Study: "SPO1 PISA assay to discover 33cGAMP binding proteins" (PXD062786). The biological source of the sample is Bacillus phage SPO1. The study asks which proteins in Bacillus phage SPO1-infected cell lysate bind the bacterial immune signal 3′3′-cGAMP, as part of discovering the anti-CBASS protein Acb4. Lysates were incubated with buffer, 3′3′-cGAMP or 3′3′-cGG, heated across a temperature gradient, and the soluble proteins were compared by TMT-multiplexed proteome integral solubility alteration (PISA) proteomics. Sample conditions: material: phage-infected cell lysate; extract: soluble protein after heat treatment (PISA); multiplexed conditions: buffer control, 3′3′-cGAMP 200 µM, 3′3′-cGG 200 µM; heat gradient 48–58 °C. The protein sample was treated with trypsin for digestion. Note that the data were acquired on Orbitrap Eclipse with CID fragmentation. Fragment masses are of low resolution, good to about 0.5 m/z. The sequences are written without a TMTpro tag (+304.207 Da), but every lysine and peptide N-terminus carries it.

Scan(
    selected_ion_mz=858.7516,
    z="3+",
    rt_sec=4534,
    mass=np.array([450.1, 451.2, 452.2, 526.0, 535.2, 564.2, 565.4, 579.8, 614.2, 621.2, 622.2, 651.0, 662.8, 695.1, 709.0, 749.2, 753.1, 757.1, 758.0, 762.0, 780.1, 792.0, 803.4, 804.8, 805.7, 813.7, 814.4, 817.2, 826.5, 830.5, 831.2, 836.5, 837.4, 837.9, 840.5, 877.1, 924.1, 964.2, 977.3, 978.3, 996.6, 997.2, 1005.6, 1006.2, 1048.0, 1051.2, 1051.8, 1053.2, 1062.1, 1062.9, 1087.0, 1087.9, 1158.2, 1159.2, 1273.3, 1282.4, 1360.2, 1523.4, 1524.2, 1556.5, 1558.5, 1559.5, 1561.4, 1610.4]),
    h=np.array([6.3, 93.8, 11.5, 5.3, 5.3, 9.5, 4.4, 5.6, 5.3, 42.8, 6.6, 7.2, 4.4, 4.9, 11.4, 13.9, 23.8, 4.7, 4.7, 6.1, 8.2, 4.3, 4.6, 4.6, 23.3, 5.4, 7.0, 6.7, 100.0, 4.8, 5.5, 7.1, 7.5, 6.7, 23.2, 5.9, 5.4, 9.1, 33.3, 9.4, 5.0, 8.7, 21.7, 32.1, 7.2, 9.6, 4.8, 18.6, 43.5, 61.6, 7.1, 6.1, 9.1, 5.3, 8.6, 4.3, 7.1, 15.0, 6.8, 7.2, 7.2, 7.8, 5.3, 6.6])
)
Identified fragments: y1 +K at 451.2 | y2 +I at 564.2 | y3 +G at 621.2 | y4 +Q at 749.2 | y5 +Q at 877.1 | y6 +S at 964.2 | y7 +S at 1051.2 | y9²⁺ +SY at 651.0 | b4 at 709.0 | b5 +A at 780.1 | b7 +GS at 924.1 | b9 +YA at 1158.2 | b10 +D at 1273.3 | b11 +S at 1360.2 | b12 +Y at 1523.4 | b13 +S at 1610.4 | b13²⁺ at 805.7 | b16²⁺ +SQQ at 977.3 | b17²⁺ +G at 1006.2 | b18²⁺ +I at 1062.9 | b12-H2O²⁺ at 753.1 | b18-H2O²⁺ at 1053.2 | b14-H2O²⁺ or b14-NH3²⁺ at 840.5 | b17-H2O²⁺ or b17-NH3²⁺ at 997.2 | y1 iso1 at 452.2 | y2 iso1 at 565.4 | y3 iso1 at 622.2 | b9 iso1 at 1159.2 | b12 iso1 at 1524.2
Sequence: SDSDAGSYADSYSSQQGIK - 99%
Mods: only the fixed ones
Calculated mass: 2573.2379 Da
Mass error: -1.9 ppm
Matched intensity: 60%
Observed mass: 2573.233 Da
Order taken from the database: S1-D4, G6-S7, Y8-A9